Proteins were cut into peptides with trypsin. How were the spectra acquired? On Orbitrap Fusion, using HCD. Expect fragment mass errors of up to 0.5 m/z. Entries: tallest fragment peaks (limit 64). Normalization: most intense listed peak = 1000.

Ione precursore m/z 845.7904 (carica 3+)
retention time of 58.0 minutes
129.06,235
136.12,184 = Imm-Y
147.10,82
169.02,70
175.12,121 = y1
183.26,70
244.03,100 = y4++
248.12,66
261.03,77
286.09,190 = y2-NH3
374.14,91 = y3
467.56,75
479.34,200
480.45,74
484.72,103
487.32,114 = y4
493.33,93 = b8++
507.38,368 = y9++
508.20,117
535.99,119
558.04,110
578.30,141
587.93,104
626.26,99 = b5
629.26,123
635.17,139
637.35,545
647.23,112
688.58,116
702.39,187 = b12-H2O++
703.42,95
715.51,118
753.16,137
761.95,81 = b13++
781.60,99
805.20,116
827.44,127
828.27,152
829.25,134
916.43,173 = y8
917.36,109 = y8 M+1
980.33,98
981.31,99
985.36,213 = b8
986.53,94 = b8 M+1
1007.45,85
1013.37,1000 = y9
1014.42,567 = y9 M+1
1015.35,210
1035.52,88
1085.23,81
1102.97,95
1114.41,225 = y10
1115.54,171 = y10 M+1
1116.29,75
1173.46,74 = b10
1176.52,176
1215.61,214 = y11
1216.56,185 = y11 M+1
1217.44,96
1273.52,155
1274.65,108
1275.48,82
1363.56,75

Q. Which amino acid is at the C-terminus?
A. Residue: arginine (R).

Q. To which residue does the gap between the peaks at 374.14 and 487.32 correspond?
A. That is a gap of 113.18, so it matches leucine or isoleucine (L/I) (residue mass 113.08).

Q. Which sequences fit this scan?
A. VLRKEPYVSTFTTPSDNLLAQR
Match confidence: 99%

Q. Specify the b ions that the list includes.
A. b5, b8, b10 and b13.

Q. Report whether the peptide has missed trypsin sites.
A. The chain stayed uncut after R3 and K4, which makes 2.